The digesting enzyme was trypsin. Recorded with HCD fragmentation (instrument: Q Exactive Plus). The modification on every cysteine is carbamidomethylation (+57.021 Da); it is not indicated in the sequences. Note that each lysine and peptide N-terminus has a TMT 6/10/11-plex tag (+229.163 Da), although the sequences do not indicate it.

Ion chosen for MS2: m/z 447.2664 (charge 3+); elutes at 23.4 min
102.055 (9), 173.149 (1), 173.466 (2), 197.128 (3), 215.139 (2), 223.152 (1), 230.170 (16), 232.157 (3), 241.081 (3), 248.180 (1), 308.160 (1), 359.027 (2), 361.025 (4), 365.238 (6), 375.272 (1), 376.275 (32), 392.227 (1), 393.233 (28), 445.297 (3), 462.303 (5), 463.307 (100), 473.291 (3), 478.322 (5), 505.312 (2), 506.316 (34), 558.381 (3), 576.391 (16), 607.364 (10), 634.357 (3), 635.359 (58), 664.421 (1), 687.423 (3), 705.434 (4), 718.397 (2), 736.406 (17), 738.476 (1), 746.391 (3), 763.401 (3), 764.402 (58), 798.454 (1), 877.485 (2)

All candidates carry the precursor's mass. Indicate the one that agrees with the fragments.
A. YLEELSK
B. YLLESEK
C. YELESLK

(A)

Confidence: almost certain, 99%
Identified fragments: [(102.055, "imm(E)"), (223.152, "y2-H2O++"), (230.170, "whole tag"), (232.157, "y2++"), (365.238, "a1"), (376.275, "y1"), (393.233, "b1"), (445.297, "y2-H2O"), (463.307, "y2"), (478.322, "a2"), (506.316, "b2"), (558.381, "y3-H2O"), (576.391, "y3"), (607.364, "a3"), (635.359, "b3"), (687.423, "y4-H2O"), (705.434, "y4"), (736.406, "a4"), (746.391, "b4-H2O"), (764.402, "b4"), (877.485, "b5")]